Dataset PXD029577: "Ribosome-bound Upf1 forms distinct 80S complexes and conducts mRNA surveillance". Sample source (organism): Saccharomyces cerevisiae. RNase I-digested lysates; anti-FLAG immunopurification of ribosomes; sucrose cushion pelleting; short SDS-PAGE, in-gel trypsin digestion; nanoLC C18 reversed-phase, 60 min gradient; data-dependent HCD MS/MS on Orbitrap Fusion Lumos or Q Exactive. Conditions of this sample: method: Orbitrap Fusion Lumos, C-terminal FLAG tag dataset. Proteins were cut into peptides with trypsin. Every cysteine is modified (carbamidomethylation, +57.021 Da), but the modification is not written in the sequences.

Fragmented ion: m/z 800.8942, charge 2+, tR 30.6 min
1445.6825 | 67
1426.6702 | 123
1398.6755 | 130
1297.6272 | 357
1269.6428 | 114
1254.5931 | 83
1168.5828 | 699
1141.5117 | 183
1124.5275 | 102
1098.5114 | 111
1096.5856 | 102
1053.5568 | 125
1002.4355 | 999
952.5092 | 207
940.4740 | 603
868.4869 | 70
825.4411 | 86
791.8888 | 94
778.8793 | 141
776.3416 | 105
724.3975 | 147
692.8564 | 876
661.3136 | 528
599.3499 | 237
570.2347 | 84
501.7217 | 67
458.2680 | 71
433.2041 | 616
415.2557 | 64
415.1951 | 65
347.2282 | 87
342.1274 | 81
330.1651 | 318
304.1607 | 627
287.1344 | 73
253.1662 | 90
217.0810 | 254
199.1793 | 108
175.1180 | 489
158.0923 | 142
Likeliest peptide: TDIIRPEDLDEER (almost certain, 99%)
PTMs: none
Theoretical neutral mass: 1599.7740 Da
Error: -0.1 ppm
Cleavages seen: 9 of 12
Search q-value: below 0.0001
From protein: Nucleolar GTP-binding protein 1 (NOG1, Q02892)
Organism: Saccharomyces cerevisiae
Residues whose order the peaks leave open: T1-D2, I4-R5, P6-E7
What each peak is: [(1002.4355, "y(8)"), (692.8564, "y(11)++"), (1168.5828, "b(10)"), (304.1607, "y(2)"), (433.2041, "y(3)"), (940.4740, "b(8)"), (661.3136, "y(5)"), (175.1180, "y(1)"), (1297.6272, "b(11)"), (330.1651, "b(3)"), (217.0810, "b(2)"), (599.3499, "b(5)"), (1141.5117, "y(9)-NH3"), (158.0923, "y(1)-NH3"), (1398.6755, "a(12)"), (1053.5568, "b(9)"), (1426.6702, "b(12)"), (776.3416, "y(6)"), (791.8888, "parent-H2O++"), (825.4411, "b(7)"), (1254.5931, "y(10)-NH3"), (342.1274, "int. PED"), (287.1344, "y(2)-NH3"), (501.7217, "y(8)++"), (415.1951, "y(3)-H2O")]